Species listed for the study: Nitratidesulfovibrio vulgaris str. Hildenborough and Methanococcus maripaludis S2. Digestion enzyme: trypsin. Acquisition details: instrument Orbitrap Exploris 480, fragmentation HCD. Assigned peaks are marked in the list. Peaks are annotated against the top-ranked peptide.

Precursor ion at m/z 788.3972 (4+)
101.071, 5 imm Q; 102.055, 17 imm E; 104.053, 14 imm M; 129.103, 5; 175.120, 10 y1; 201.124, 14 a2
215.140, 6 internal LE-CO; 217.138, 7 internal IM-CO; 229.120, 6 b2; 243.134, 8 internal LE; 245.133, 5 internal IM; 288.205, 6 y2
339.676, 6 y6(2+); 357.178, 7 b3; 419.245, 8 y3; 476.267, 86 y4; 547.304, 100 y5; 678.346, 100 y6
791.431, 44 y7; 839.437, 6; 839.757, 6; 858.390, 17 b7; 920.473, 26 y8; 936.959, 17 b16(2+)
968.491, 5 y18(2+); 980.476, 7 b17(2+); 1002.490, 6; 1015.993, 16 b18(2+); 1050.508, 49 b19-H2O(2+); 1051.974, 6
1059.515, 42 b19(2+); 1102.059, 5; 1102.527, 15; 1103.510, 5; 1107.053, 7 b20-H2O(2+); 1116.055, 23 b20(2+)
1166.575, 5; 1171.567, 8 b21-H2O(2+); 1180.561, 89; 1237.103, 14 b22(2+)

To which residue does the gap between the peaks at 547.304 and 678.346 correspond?
The residue mass of methionine (M) is 131.040, which matches the gap of 131.042.

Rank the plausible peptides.
DLQEDKEPFIDADRTVSASLEIMAGMLR
P(correct): 99%

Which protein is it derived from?
Argininosuccinate lyase (argH, Q72D36, Nitratidesulfovibrio vulgaris), residues 322 to 349.

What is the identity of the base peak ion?
The peak at m/z 547.304 is y5: the last 5 residues (AGMLR), charge 1+.